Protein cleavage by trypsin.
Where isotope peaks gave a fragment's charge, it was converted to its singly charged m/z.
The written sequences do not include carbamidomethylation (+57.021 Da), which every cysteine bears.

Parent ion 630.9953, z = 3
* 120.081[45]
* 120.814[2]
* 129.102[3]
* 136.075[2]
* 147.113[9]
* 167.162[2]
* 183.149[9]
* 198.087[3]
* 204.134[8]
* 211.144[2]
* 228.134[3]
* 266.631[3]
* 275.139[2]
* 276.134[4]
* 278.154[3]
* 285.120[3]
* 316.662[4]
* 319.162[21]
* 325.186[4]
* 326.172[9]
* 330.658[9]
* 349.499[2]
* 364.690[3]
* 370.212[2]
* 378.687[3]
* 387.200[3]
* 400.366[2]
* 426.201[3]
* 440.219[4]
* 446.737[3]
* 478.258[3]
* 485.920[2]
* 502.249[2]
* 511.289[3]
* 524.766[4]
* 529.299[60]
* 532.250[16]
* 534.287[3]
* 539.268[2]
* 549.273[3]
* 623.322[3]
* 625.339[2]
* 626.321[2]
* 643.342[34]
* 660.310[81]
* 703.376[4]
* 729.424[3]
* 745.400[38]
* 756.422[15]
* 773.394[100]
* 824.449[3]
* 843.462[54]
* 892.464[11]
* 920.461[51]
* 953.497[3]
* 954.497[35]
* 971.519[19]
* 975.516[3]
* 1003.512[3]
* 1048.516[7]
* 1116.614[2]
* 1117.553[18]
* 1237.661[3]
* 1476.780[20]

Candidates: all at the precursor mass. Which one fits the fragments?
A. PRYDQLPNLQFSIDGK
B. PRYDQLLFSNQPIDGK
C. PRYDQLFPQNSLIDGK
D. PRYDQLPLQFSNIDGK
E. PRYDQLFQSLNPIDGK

E, that is, PRYDQLFQSLNPIDGK. b and y ions matched in the spectrum: 9 for A, 10 for B, 11 for C, 9 for D and 17 for E.

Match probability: 0.99
Fragment ions: 773.394 [b6]; 660.310 [b5]; 529.299 [y5]; 843.462 [y8]; 920.461 [b7]; 120.081 [Imm-F]; 745.400 [a6]; 954.497 [y9-NH3]; 643.342 [y6]; 319.162 [y3]; 971.519 [y9]; 1117.553 [b9-H2O]; 532.250 [b4]; 756.422 [y7]; 892.464 [a7]; 183.149 [internal-PI-CO]; 147.113 [y1]; 326.172 [internal-PID]; 330.658 [b5++]; 204.134 [y2]; 1048.516 [b8]; 276.134 [internal-FQ]; 325.186 [internal-LNP]; 524.766 [b8++]; 953.497 [y9-H2O]; 511.289 [y5-H2O]; 228.134 [internal-LN]; 129.102 [y1-H2O]; 266.631 [b4++]; 378.687 [b6-NH3++]; 387.200 [b6++]; 626.321 [y6-NH3]; 136.075 [Imm-Y]; 211.144 [internal-PI]; 625.339 [y6-H2O]